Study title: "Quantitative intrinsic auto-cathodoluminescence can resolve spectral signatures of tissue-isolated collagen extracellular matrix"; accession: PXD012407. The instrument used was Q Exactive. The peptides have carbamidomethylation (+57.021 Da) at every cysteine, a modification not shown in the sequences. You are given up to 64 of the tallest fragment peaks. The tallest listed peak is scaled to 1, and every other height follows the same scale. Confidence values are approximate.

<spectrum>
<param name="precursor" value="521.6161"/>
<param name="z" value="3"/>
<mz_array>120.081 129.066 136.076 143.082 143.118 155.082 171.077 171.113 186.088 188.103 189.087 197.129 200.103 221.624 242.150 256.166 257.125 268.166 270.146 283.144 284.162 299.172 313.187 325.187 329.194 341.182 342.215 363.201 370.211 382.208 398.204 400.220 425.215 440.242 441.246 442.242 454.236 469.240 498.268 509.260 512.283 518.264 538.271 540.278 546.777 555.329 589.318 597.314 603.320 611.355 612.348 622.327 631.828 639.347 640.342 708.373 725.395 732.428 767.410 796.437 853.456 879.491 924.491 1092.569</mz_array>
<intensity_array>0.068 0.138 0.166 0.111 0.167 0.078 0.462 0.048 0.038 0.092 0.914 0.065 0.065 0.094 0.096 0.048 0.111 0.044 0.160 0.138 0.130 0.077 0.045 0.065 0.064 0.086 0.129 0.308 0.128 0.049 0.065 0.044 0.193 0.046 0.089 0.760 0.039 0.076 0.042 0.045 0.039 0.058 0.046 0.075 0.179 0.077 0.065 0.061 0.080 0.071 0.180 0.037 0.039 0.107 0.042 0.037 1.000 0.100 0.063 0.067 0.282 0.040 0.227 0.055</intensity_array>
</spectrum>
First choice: AGEKPNKQIS[Phospho]RVR
P(correct): 0.99
PTMs: phosphorylation on S10
Theoretical neutral mass: 1561.8090 Da
Precursor error: +11.2 ppm
Annotated peaks: 589.318 [y(9)^2]; 129.066 [b(2)]; 725.395 [b(7)]; 363.201 [b(7)^2]; 853.456 [b(8)]; 708.373 [b(7)-NH3]; 469.240 [EKPN internal]